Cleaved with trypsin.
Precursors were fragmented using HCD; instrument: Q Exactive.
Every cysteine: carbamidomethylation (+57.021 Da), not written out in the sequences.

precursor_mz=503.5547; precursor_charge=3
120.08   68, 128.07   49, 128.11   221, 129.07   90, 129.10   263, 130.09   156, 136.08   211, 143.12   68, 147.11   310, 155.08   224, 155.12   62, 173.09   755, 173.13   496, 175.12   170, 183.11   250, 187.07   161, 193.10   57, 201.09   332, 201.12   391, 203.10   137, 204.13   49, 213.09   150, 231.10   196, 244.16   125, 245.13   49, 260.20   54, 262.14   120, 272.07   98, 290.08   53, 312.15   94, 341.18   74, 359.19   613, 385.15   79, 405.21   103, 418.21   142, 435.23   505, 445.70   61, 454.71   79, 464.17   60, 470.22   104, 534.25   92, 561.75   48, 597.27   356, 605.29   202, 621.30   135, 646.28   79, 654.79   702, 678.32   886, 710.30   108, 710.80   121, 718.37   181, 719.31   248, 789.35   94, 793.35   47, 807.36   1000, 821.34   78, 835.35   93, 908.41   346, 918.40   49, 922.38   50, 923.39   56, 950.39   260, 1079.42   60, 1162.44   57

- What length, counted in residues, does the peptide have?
  It has 13 residues.

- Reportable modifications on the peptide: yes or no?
  No, none to report.

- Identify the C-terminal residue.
  K (lysine).

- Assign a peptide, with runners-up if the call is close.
  AEDAREEGYEPDK, very high, 99%

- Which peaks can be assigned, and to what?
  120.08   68 ?, 128.07   49 ?, 128.11   221 ?, 129.07   90 ?, 129.10   263 y1-H2O, 130.09   156 y1-NH3, 136.08   211 immonium Y, 143.12   68 ?, 147.11   310 y1, 155.08   224 ?, 155.12   62 ?, 173.09   755 a2, 173.13   496 ?, 175.12   170 ?, 183.11   250 ?, 187.07   161 ?, 193.10   57 ?, 201.09   332 b2, 201.12   391 ?, 203.10   137 ?, 204.13   49 ?, 213.09   150 ?, 231.10   196 ?, 244.16   125 ?, 245.13   49 ?, 260.20   54 ?, 262.14   120 y2, 272.07   98 ?, 290.08   53 ?, 312.15   94 ?, 341.18   74 y3-H2O, 359.19   613 y3, 385.15   79 ?, 405.21   103 ?, 418.21   142 ?, 435.23   505 ?, 445.70   61 ?, 454.71   79 ?, 464.17   60 ?, 470.22   104 y4-H2O, 534.25   92 ?, 561.75   48 y9 2+, 597.27   356 y10 2+, 605.29   202 ?, 621.30   135 ?, 646.28   79 y11-NH3 2+, 654.79   702 y11 2+, 678.32   886 ?, 710.30   108 y12-H2O 2+, 710.80   121 y12-NH3 2+, 718.37   181 ?, 719.31   248 y12 2+, 789.35   94 ?, 793.35   47 ?, 807.36   1000 ?, 821.34   78 ?, 835.35   93 ?, 908.41   346 ?, 918.40   49 ?, 922.38   50 ?, 923.39   56 ?, 950.39   260 ?, 1079.42   60 ?, 1162.44   57 ?
Likely also present: VTEGGEPYR, 2+, precursor 504.24. Ions: y1 175.12, b2 201.12, y3 435.23, y5 621.30, y6 678.32, y7 807.36, y8 908.41